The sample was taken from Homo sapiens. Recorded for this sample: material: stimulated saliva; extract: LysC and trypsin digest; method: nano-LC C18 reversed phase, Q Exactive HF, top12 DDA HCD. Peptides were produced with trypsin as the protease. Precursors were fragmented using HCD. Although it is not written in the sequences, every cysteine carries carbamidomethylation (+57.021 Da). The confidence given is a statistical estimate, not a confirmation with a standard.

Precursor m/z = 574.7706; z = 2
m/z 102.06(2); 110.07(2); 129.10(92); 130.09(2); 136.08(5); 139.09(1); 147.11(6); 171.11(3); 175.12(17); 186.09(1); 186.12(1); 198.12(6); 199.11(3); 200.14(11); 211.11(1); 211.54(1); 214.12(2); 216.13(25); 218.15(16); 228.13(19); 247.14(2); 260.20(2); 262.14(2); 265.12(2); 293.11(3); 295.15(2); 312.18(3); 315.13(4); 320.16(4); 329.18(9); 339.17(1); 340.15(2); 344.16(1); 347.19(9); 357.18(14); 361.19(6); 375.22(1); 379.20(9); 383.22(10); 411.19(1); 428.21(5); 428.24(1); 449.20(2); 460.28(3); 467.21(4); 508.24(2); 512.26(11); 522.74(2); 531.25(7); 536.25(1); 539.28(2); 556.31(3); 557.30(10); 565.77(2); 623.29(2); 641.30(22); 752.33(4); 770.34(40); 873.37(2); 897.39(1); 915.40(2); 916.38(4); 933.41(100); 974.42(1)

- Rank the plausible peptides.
  SKYEEEAHR [confident]

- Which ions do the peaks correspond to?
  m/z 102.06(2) immonium E; 110.07(2) immonium H; 129.10(92) none; 130.09(2) none; 136.08(5) immonium Y; 139.09(1) none; 147.11(6) none; 171.11(3) none; 175.12(17) y1; 186.09(1) none; 186.12(1) none; 198.12(6) b2-18; 199.11(3) b2-17; 200.14(11) none; 211.11(1) none; 211.54(1) none; 214.12(2) none; 216.13(25) b2; 218.15(16) none; 228.13(19) none; 247.14(2) none; 260.20(2) none; 262.14(2) none; 265.12(2) YE-28 internal; 293.11(3) YE internal; 295.15(2) y2-17; 312.18(3) y2; 315.13(4) none; 320.16(4) none; 329.18(9) none; 339.17(1) none; 340.15(2) none; 344.16(1) none; 347.19(9) none; 357.18(14) none; 361.19(6) b3-18; 375.22(1) none; 379.20(9) b3; 383.22(10) y3; 411.19(1) none; 428.21(5) none; 428.24(1) none; 449.20(2) none; 460.28(3) none; 467.21(4) y7^2+; 508.24(2) b4; 512.26(11) y4; 522.74(2) y8-17^2+; 531.25(7) y8^2+; 536.25(1) none; 539.28(2) none; 556.31(3) none; 557.30(10) none; 565.77(2) precursor-18^2+; 623.29(2) y5-18; 641.30(22) y5; 752.33(4) y6-18; 770.34(40) y6; 873.37(2) none; 897.39(1) none; 915.40(2) y7-18; 916.38(4) y7-17; 933.41(100) y7; 974.42(1) b8

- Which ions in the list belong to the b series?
  b2, b3, b4 and b8.